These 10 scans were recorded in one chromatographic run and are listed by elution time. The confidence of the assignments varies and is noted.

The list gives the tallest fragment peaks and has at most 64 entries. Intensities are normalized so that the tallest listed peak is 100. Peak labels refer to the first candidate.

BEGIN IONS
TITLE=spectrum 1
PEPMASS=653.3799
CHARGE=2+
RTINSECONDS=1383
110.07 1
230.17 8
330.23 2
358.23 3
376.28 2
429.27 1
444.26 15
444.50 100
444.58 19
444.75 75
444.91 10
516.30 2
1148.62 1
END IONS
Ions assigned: 376.28 [y1] | 358.23 [b1] | 429.27 [b2] | 516.30 [b3] | 330.23 [a1] | 230.17 [intact tag]
Likeliest peptide: (+229.16)-QASASGAQK(+229.16), 0.75 / anything else, 0.25

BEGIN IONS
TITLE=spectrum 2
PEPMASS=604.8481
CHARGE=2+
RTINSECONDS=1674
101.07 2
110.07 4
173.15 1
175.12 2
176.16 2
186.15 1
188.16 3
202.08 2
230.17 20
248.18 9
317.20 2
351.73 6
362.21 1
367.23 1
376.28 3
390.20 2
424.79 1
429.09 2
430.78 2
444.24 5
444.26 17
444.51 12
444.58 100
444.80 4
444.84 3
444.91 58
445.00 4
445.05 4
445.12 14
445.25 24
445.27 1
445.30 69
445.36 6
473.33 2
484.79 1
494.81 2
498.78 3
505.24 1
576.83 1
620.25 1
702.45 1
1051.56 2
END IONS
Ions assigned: no ion series assigned
Likeliest peptide: no peptide assigned

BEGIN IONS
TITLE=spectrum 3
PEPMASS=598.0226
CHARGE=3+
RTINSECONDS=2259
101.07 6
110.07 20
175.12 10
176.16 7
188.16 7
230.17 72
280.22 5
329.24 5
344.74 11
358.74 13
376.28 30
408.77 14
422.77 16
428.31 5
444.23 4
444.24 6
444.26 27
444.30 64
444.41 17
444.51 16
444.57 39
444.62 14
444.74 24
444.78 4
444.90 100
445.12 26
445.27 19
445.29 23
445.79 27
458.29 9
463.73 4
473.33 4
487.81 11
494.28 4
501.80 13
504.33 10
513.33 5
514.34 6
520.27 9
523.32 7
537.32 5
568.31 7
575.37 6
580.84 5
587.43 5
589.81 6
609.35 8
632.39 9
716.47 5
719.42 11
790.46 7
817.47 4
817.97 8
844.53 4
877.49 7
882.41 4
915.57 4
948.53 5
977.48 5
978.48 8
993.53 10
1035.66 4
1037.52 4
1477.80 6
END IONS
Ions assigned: 376.28 [y1] | 504.33 [y2] | 575.37 [y3] | 632.39 [y4] | 719.42 [y5] | 790.46 [y6] | 877.49 [y7] | 948.53 [y8] | 587.43 [b1] | 716.47 [b2] | 358.74 [b2 2+] | 844.53 [b3] | 422.77 [b3 2+] | 915.57 [b4] | 458.29 [b4 2+] | 501.80 [b5 2+] | 537.32 [b6 2+] | 580.84 [b7 2+] | 609.35 [b8 2+] | 101.07 [imm(Q)] | 230.17 [intact tag]
Likeliest peptide: (+229.16)-K(+229.16)EQASASGAQK(+229.16), 0.99

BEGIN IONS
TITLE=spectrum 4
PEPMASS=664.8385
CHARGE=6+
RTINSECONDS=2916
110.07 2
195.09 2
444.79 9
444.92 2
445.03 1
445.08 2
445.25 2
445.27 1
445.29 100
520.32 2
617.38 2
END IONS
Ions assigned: 520.32 [y3] | 617.38 [y4] | 195.09 [b2] | 110.07 [imm(H)]
Likeliest peptide: GHFHMIVIHHK(+229.16)GGQAHHGTQNPSQDQGNSPSGK(+229.16), 0.60 / anything else, 0.40

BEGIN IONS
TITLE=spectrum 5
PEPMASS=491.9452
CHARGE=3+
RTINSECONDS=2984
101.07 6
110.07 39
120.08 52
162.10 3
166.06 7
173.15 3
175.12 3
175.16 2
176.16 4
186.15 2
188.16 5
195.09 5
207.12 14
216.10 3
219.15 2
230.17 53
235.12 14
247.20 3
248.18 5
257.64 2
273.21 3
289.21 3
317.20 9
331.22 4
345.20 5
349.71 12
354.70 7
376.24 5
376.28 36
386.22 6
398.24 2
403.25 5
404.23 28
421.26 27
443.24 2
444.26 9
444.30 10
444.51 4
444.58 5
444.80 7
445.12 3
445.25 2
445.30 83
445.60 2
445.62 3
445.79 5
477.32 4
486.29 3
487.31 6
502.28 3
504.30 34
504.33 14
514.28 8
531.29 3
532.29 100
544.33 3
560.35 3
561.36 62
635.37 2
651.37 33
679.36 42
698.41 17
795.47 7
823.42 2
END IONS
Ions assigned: 376.28 [y1] | 504.33 [y2] | 561.36 [y3] | 698.41 [y4] | 349.71 [y4 2+] | 795.47 [y5] | 398.24 [y5 2+] | 317.20 [b1] | 404.23 [b2] | 532.29 [b3] | 679.36 [b4] | 487.31 [y2-NH3] | 544.33 [y3-NH3] | 386.22 [b2-H2O] | 514.28 [b3-H2O] | 289.21 [a1] | 376.24 [a2] | 504.30 [a3] | 651.37 [a4] | 195.09 [internal HG] | 207.12 [internal PH-CO] | 216.10 [internal SQ] | 235.12 [internal PH] | 101.07 [imm(Q)] | 110.07 [imm(H)] | 120.08 [imm(F)] | 230.17 [intact tag]
Likeliest peptide: (+229.16)-SSQFPHGQK(+229.16), 0.99

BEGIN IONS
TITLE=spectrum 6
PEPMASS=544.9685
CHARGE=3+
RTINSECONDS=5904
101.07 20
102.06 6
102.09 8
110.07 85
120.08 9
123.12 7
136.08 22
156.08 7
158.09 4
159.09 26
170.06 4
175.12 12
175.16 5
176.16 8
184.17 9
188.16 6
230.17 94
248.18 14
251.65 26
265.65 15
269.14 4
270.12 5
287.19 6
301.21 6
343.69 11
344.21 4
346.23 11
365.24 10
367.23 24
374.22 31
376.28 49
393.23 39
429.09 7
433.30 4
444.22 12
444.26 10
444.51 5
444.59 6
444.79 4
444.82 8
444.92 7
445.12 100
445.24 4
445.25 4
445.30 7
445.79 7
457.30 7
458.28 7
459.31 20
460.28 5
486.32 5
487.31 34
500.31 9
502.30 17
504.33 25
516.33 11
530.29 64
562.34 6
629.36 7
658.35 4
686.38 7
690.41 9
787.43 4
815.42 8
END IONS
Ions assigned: 376.28 [y1] | 504.33 [y2] | 690.41 [y3] | 393.23 [b1] | 530.29 [b2] | 265.65 [b2 2+] | 629.36 [b3] | 686.38 [b4] | 343.69 [b4 2+] | 815.42 [b5] | 486.32 [y2-H2O] | 487.31 [y2-NH3] | 365.24 [a1] | 502.30 [a2] | 787.43 [a5] | 101.07 [imm(Q)] | 102.06 [imm(E)] | 110.07 [imm(H)] | 136.08 [imm(Y)] | 159.09 [imm(W)] | 230.17 [intact tag]
Likeliest peptide: (+229.16)-YHVGEQWQK(+229.16), 0.99

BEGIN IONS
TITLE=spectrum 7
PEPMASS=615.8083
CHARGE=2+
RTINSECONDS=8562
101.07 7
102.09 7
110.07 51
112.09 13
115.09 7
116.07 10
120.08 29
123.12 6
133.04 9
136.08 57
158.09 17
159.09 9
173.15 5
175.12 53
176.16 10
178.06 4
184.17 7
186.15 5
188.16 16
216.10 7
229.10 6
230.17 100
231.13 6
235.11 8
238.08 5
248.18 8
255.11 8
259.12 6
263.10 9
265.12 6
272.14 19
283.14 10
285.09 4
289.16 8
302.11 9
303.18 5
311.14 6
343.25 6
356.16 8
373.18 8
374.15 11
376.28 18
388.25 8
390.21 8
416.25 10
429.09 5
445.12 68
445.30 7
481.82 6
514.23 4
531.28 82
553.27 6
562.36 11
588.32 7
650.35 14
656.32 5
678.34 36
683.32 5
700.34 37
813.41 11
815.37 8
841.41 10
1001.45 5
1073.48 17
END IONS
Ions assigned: 175.12 [y1] | 289.16 [y2] | 390.21 [y3] | 553.27 [y4] | 700.34 [y5] | 815.37 [y6] | 416.25 [b1] | 531.28 [b2] | 678.34 [b3] | 841.41 [b4] | 158.09 [y1-NH3] | 272.14 [y2-NH3] | 373.18 [y3-NH3] | 683.32 [y5-NH3] | 388.25 [a1] | 650.35 [a3] | 813.41 [a4] | 216.10 [internal TN] | 235.11 [internal DF-CO] | 263.10 [internal DF] | 265.12 [internal YT] | 283.14 [internal FY-CO] | 311.14 [internal FY] | 112.09 [imm(R-NH3)] | 120.08 [imm(F)] | 136.08 [imm(Y)] | 159.09 [imm(W)] | 230.17 [intact tag]
Likeliest peptide: (+229.16)-WDFYTNR, 0.99

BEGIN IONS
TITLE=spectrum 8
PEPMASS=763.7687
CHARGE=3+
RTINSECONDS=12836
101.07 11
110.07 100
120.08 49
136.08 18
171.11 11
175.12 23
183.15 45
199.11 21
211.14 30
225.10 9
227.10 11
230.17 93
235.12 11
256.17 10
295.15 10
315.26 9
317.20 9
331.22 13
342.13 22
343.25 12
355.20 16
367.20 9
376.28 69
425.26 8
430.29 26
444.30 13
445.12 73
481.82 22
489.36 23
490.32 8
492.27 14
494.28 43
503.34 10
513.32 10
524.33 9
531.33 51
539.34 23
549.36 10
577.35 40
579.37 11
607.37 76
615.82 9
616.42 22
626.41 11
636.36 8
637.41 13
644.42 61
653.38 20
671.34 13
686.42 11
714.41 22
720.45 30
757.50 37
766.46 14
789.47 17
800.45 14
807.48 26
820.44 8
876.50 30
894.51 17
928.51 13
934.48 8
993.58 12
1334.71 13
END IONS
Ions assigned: 175.12 [y1] | 425.26 [y3] | 524.33 [y4] | 637.41 [y5] | 766.46 [y6] | 993.58 [y8] | 1334.71 [y11] | 343.25 [b1] | 444.30 [b2] | 531.33 [b3] | 644.42 [b4] | 757.50 [b5] | 295.15 [y2-NH3] | 513.32 [b3-H2O] | 626.41 [b4-H2O] | 315.26 [a1] | 503.34 [a3] | 616.42 [a4] | 342.13 [internal PED] | 110.07 [imm(H)] | 230.17 [intact tag]
Likeliest peptide: (+229.16)-ITSLLPTPEDNLEIVLHR, 0.99

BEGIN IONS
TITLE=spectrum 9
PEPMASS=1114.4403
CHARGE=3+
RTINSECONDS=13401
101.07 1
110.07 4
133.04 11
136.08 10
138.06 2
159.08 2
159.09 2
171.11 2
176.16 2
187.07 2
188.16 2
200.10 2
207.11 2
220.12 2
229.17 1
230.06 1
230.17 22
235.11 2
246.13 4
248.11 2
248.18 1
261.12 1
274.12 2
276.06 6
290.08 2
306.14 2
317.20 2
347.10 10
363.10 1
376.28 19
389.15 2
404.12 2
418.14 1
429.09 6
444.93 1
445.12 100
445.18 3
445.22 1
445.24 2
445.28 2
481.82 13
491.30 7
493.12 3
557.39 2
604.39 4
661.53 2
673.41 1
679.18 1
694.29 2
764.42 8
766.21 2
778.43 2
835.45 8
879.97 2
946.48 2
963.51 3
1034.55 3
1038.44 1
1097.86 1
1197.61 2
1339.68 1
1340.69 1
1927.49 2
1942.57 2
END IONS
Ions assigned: 376.28 [y1] | 491.30 [y2] | 604.39 [y3] | 764.42 [y4] | 835.45 [y5] | 963.51 [y6] | 1034.55 [y7] | 1197.61 [y8] | 1339.68 [y10] | 187.07 [b2] | 347.10 [b3] | 404.12 [b4] | 679.18 [b6] | 766.21 [b7] | 946.48 [y6-NH3] | 159.08 [a2] | 306.14 [internal AAY] | 363.10 [internal C(+57.02)DS] | 389.15 [internal LC(+57.02)D] | 493.12 [internal C(+57.02)GC(+57.02)D] | 101.07 [imm(Q)] | 133.04 [imm(C(cam))] | 136.08 [imm(Y)] | 230.17 [intact tag] | 1340.69 [y10 M+1]
Likeliest peptide: DAC(+57.02)GC(+57.02)DSGGDC(+57.02)EC(+57.02)LC(+57.02)DAVAAYAQAC(+57.02)LDK(+229.16), 0.99

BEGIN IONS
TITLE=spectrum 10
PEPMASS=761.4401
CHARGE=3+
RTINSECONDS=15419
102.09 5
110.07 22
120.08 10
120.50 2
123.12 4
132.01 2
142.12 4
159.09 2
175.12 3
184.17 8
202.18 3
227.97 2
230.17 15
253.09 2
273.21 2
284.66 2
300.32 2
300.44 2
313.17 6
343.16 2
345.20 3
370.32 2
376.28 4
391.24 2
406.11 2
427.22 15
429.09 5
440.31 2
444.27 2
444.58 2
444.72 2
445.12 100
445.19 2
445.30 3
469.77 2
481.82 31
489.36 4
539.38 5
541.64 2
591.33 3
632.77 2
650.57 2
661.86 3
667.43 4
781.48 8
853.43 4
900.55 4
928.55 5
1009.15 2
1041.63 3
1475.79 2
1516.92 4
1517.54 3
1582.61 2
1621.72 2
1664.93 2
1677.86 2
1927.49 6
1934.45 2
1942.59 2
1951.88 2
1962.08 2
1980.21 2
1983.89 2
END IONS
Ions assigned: 376.28 [y1] | 489.36 [y2] | 440.31 [b2] | 539.38 [b3] | 667.43 [b4] | 781.48 [b5] | 928.55 [b6] | 1041.63 [b7] | 900.55 [a6] | 110.07 [imm(H)] | 120.08 [imm(F)] | 159.09 [imm(W)] | 230.17 [intact tag]
Likeliest peptide: (+229.16)-PLVQNFLHSVNEWLK(+229.16), 0.95

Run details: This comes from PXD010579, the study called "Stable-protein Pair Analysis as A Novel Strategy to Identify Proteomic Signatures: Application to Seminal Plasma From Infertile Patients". Organism of origin: Homo sapiens. Cell-free seminal plasma; reduction with TCEP, alkylation with IAA, acetone precipitation, trypsin digestion; TMT 10-plex labelling, C18 clean-up; nano-LC C18 320 min gradient on LTQ-Orbitrap Velos, positive mode, top-50 HCD MS2. enzyme=trypsin. Which instrument and fragmentation? LTQ Orbitrap Velos and HCD.